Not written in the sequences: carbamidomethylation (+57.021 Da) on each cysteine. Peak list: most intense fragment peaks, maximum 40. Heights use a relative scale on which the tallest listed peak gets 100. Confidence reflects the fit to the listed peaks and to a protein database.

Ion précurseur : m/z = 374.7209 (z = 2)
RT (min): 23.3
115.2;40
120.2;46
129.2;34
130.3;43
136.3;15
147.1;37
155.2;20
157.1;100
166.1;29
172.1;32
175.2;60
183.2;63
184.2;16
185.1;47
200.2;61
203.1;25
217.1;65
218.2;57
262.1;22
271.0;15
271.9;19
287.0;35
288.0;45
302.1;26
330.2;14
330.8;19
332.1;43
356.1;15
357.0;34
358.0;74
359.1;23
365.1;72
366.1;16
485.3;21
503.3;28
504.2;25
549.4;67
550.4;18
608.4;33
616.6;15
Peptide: AQAIFAK - 98%
Calculated mass: 747.4279 Da
Precursor mass error: -0.9 ppm
Explained intensity: 24%
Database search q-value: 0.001
Neutral mass: 747.427 Da
Order not shown by the fragments: A1-Q2, I4-F5
Assignments: 120.2 = immonium F, 147.1 = y1, 172.1 = a2, 200.2 = b2 or y2-H2O, 218.2 = y2, 271.0 = b3, 503.3 = a5, 549.4 = y5, 550.4 = y5 13C

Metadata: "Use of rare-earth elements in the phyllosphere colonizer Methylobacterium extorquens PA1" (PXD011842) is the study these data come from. The sample is from Methylorubrum extorquens PA1. Protein digestion was performed with trypsin. The peptide ions were fragmented by HCD; the mass spectrometer was Orbitrap Fusion. Low-resolution MS/MS; allow 0.5 m/z on fragment masses.